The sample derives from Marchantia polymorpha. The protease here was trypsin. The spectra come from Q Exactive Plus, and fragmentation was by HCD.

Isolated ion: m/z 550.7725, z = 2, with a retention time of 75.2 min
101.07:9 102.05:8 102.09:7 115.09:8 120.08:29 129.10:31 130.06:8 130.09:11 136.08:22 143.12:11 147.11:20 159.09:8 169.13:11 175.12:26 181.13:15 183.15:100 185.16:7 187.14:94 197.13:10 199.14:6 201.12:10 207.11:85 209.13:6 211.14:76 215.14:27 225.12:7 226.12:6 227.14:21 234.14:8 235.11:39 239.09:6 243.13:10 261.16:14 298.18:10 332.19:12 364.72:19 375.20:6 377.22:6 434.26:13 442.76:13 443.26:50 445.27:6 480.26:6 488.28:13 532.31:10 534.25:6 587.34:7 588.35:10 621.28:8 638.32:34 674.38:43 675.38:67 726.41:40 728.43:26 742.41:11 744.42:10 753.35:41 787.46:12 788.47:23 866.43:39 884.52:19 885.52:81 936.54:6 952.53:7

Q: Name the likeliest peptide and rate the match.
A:
1. SFLDGTFASR: very strong, 99%

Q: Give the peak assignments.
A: a2 = 207.11, y7 = 753.35, b2 = 235.11, y8 = 866.43, y6 = 638.32, immonium F = 120.08, y1 = 175.12, b6 = 621.28, y4 = 480.26
Looks chimeric with: TIPLSVIAER (2+, m/z 549.83): b2 = 215.14, y3 = 375.20, y4 = 488.28, y6 = 674.38, y7 = 787.46, y8 = 884.52